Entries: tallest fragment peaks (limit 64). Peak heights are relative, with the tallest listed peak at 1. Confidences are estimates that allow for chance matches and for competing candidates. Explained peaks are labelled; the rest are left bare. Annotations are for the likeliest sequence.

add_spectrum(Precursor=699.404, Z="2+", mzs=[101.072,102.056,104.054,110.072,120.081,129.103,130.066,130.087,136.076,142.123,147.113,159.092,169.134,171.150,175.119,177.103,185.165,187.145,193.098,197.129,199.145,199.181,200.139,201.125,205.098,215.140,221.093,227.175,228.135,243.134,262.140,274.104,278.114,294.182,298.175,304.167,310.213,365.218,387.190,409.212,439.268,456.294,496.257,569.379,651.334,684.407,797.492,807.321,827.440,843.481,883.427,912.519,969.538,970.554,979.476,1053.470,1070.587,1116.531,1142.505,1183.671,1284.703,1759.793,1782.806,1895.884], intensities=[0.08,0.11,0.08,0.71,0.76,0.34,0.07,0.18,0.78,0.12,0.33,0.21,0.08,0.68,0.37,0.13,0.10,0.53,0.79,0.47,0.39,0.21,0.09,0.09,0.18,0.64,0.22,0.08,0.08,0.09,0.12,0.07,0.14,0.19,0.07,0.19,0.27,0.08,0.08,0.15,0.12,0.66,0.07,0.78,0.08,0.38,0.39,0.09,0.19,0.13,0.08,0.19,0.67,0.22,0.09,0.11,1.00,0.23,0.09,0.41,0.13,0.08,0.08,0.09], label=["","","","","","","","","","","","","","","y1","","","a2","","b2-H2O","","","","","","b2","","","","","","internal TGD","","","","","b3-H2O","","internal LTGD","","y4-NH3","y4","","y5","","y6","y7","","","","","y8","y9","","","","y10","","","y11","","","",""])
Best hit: ITLTGDLDIPALR
Confidence in the match: 99%
Mods: none; Elemental formula: C62H108N16O20; Calculated mass: 1396.7926 Da; Explained intensity: 42%; Bond coverage: 9 of 12; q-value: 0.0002; Protein: Linear gramicidin synthase subunit B (lgrB1, A0ABY3YSQ8); Organism: Streptomyces rimosus

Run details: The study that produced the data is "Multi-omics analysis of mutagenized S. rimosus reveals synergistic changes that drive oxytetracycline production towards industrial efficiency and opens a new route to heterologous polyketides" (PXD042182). Species: Streptomyces rimosus subsp. rimosus. Conditions of this sample: material: cells. The peptides result from digestion with trypsin. Analysis was carried out on Q Exactive HF. Processing: isotope clusters collapsed and converted to charge 1; other peaks left as measured.